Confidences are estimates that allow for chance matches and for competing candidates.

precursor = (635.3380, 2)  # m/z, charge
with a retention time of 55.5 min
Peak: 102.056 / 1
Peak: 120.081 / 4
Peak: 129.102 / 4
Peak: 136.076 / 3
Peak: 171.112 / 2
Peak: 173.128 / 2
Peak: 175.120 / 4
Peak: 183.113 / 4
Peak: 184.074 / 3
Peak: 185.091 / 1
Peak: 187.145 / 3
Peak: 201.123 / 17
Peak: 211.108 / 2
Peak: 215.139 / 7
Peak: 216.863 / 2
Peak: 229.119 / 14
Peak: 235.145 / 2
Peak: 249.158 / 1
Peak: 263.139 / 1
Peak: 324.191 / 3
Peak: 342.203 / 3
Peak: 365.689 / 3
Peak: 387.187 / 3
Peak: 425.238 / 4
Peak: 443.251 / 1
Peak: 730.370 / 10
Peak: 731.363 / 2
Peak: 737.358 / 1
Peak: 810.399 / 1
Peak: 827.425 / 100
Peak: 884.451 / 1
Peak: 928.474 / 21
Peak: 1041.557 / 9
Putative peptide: EVITPPEEISR
Estimated confidence: 0.99
Modifications: none | Monoisotopic mass: 1268.6612 Da | Intensity explained: 85% | Backbone bonds with an ion: 5 of 10 | Protein match: Kinesin-like protein KIF1B (KIF1B, O60333) | Precursor neutral mass: 1268.661 Da | Order not fixed by the main ion series: E1-V2, P6-S10
Matched peaks:
Peak: 102.056 / 1 [a1]
Peak: 120.081 / 4 [unknown]
Peak: 129.102 / 4 [unknown]
Peak: 136.076 / 3 [unknown]
Peak: 171.112 / 2 [unknown]
Peak: 173.128 / 2 [unknown]
Peak: 175.120 / 4 [y1]
Peak: 183.113 / 4 [unknown]
Peak: 184.074 / 3 [unknown]
Peak: 185.091 / 1 [unknown]
Peak: 187.145 / 3 [int(IT-CO)]
Peak: 201.123 / 17 [a2]
Peak: 211.108 / 2 [b2-H2O]
Peak: 215.139 / 7 [int(IT)]
Peak: 216.863 / 2 [unknown]
Peak: 229.119 / 14 [b2]
Peak: 235.145 / 2 [unknown]
Peak: 249.158 / 1 [unknown]
Peak: 263.139 / 1 [unknown]
Peak: 324.191 / 3 [b3-H2O]
Peak: 342.203 / 3 [b3]
Peak: 365.689 / 3 [y6^2]
Peak: 387.187 / 3 [unknown]
Peak: 425.238 / 4 [b4-H2O]
Peak: 443.251 / 1 [b4]
Peak: 730.370 / 10 [y6]
Peak: 731.363 / 2 [unknown]
Peak: 737.358 / 1 [unknown]
Peak: 810.399 / 1 [y7-NH3]
Peak: 827.425 / 100 [y7]
Peak: 884.451 / 1 [unknown]
Peak: 928.474 / 21 [y8]
Peak: 1041.557 / 9 [y9]

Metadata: In terms of species, the sample is from Homo sapiens. Experimental condition: extract: MHC class I immunoprecipitated peptides. Prep note: protease digestion skipped. Run on orbitrap.